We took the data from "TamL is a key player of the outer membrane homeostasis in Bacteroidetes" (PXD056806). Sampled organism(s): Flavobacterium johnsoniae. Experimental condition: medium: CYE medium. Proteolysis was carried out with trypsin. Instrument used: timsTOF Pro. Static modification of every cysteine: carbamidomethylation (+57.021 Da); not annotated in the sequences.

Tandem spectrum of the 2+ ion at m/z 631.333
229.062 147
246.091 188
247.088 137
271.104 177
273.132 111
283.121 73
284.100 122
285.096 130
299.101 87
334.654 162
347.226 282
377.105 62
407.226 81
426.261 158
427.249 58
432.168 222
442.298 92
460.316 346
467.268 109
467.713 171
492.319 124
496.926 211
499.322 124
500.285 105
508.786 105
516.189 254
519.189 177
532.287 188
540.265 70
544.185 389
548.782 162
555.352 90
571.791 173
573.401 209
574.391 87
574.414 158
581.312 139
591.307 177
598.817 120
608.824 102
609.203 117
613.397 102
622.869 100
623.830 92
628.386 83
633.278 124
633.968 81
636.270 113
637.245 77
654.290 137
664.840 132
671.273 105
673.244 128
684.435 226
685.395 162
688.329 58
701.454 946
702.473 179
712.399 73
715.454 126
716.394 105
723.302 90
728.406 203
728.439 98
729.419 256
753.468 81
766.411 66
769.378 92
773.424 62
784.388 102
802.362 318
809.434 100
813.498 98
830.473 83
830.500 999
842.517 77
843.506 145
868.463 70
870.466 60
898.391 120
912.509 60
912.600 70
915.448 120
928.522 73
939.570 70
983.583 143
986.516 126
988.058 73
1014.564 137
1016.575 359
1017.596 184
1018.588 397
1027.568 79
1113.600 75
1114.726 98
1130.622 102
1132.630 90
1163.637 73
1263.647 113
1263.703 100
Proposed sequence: MNWEQLLSLK (prob. 0.99)
Modifications: none; Chemical formula: C57H92N14O16S; Monoisotopic mass: 1260.6536 Da; Bonds covered: 7 of 9; Neutral mass: 1260.651 Da; Order not shown by the fragments: S8-K10
Labelled peaks:
* 229.062 = b(2)-NH3
* 246.091 = b(2)
* 347.226 = y(3)
* 432.168 = b(3)
* 442.298 = y(4)-H2O
* 460.316 = y(4)
* 500.285 = y(8)-NH3++
* 508.786 = y(8)++
* 544.185 = b(4)-NH3
* 573.401 = y(5)
* 671.273 = b(5)-H2O
* 684.435 = y(6)-NH3
* 701.454 = y(6)
* 802.362 = b(6)
* 830.500 = y(7)
* 915.448 = b(7)
* 1016.575 = y(8)
* 1113.600 = y(9)-NH3
* 1130.622 = y(9)